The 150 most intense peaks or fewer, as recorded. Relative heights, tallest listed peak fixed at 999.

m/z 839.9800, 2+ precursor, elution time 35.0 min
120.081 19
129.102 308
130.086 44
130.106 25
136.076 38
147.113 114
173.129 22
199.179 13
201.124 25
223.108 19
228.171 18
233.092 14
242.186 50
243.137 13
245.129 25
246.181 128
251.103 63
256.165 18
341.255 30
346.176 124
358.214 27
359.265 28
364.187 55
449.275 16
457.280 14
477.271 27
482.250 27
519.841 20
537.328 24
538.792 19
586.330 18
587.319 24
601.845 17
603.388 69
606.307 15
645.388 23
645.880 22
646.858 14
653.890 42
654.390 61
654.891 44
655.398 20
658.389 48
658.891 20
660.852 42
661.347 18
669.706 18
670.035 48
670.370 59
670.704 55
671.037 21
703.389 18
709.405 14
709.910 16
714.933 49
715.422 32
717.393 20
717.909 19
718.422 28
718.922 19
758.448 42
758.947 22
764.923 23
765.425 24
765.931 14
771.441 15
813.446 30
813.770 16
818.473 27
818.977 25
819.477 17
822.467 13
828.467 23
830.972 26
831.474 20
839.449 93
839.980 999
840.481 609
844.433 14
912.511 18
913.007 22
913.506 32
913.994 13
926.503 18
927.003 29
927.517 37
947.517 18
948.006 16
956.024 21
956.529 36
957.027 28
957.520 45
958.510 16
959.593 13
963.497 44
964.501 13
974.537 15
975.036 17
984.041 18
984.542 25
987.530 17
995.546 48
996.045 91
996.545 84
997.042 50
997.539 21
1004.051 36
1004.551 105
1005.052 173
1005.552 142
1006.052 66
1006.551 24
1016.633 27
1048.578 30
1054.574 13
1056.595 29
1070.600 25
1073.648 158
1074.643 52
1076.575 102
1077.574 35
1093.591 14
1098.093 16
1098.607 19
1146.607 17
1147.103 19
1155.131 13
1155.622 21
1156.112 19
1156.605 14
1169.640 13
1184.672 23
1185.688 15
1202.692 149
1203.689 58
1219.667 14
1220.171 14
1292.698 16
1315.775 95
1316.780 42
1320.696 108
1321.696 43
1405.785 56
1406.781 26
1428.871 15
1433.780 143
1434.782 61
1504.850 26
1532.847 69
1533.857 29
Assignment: YSILEGGSRIPFIVK, 0.99
Mods: none
Elemental formula: C79H127N19O21
Precursor mass error: +0.0 ppm
Explained intensity: 64%
Backbone bonds with an ion: 12 of 14
Source protein: Sulfatase (Amuc_0121, B2ULS2)
Residues: 361-375
Taxon: Akkermansia muciniphila
Residues whose order the peaks leave open: G7-R9
Explained peaks:
- F immonium, 120.081
- y1-H2O+, 129.102
- y1-NH3+, 130.086
- y1-H2O+ isotope, 130.106
- Y immonium, 136.076
- y1+, 147.113
- internal SI-CO, 173.129
- internal SI, 201.124
- a2+, 223.108
- y2-H2O+, 228.171
- b2-H2O+, 233.092
- internal PF, 245.129
- y2+, 246.181
- b2+, 251.103
- y3-H2O+, 341.255
- b3-H2O+, 346.176
- internal IPF, 358.214
- y3+, 359.265
- b3+, 364.187
- a4+, 449.275
- internal PFIV, 457.280
- b4+, 477.271
- b9++, 482.250
- y10++, 537.328
- b10++, 538.792
- b11++, 587.319
- y11++, 601.845
- y5+, 603.388
- y12++, 658.389
- y12++ isotope, 658.891
- b12++, 660.852
- y13++, 714.933
- b13++, 717.393
- y14++, 758.448
- y14++ isotope, 758.947
- precursor-H2O++, 830.972
- precursor-H2O++ isotope, 831.474
- precursor++, 839.980
- precursor++ isotope, 840.481
- b9+, 963.497
- b9+ isotope, 964.501
- y9+, 1016.633
- a10+, 1048.578
- y10+, 1073.648
- y10+ isotope, 1074.643
- b10+, 1076.575
- b10+ isotope, 1077.574
- b11-H2O+, 1155.622
- y11-H2O+, 1184.672
- y11+, 1202.692
- y11+ isotope, 1203.689
- a12+, 1292.698
- y12+, 1315.775
- y12+ isotope, 1316.780
- b12+, 1320.696
- b12+ isotope, 1321.696
- a13+, 1405.785
- a13+ isotope, 1406.781
- y13+, 1428.871
- b13+, 1433.780
- b13+ isotope, 1434.782
- a14+, 1504.850
- b14+, 1532.847
- b14+ isotope, 1533.857

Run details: The sample originates from Akkermansia muciniphila ATCC BAA-835. Proteins were subjected to digestion with trypsin. The spectra come from Orbitrap Exploris 480, and fragmentation was by HCD.